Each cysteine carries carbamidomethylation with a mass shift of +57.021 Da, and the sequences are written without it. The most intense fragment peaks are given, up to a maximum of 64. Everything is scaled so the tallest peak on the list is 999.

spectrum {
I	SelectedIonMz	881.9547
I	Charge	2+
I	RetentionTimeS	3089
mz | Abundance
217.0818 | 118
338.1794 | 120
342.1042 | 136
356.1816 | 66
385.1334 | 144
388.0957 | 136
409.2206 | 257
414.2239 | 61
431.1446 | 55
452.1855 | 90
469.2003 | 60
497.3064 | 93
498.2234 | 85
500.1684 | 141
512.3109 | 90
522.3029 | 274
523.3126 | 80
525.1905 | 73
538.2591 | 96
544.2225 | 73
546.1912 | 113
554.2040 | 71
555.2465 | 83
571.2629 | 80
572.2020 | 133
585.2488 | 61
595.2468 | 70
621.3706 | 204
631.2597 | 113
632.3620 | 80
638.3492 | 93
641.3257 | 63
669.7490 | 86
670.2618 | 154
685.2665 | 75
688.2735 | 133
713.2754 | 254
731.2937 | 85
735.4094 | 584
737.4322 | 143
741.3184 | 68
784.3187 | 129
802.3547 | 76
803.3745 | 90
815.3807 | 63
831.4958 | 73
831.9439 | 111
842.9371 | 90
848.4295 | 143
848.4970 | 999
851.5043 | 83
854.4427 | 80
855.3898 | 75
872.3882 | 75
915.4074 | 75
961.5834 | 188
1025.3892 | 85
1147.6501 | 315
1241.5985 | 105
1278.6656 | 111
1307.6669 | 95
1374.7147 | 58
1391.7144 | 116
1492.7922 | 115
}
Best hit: (+43.01)-GLGTDEDAIINVLAYR
Assignment confidence: 80%
What each peak is:
217.0818,TD internal
338.1794,y2+
409.2206,y3+
469.2003,b5-H2O+
522.3029,y4+
621.3706,y5+
713.2754,b7-H2O+
731.2937,b7+
735.4094,y6+
784.3187,b8-H2O+
831.9439,y15++
848.4970,y7+
915.4074,b9+
961.5834,y8+
1147.6501,y10+
1241.5985,b12+
1391.7144,y12+

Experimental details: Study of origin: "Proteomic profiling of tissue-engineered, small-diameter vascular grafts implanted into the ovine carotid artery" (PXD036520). Species of origin: Ovis aries. The protease here was trypsin. Instrument for these spectra: timsTOF Pro.